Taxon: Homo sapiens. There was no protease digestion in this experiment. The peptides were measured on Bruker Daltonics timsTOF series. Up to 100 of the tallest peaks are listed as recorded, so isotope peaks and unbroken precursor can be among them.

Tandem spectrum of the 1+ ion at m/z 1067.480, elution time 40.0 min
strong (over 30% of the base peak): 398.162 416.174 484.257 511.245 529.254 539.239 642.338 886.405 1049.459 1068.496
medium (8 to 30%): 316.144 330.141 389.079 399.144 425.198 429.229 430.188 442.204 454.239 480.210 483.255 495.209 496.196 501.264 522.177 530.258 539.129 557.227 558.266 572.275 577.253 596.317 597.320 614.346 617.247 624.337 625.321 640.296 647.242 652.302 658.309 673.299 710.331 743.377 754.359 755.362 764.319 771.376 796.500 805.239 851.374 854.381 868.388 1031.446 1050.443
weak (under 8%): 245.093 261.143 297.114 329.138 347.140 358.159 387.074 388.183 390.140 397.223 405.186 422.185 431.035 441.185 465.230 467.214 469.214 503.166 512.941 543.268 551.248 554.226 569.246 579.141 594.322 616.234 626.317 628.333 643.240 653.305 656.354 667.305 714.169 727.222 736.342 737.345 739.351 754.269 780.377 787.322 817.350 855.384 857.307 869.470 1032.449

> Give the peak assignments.
297.11 y2, 539.24 y4, 652.30 y5, 739.35 y6, 854.38 y7, 329.14 b3, 416.17 b4, 529.25 b5, 642.34 b6, 771.38 b7, 886.41 b8, 398.16 b4-H2O, 399.14 b4-NH3, 511.25 b5-H2O, 624.34 b6-H2O, 625.32 b6-NH3, 754.36 b7-NH3, 868.39 b8-H2O, 388.18 a4, 501.26 a5, 614.35 a6, 743.38 a7, 1049.46 parent-H2O, 1050.44 parent-NH3, 316.14 DSI internal, 358.16 LED internal, 429.23 DSIL internal, 530.26 b5 iso1, 626.32 b6-NH3 iso1, 653.31 y5 iso1, 755.36 b7-NH3 iso1, 855.38 y7 iso1

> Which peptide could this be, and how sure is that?
1. NVDSILEDY (confidence 0.99)

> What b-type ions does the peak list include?
b3, b4, b5, b6, b7 and b8.

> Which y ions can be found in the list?
y2, y4, y5, y6 and y7.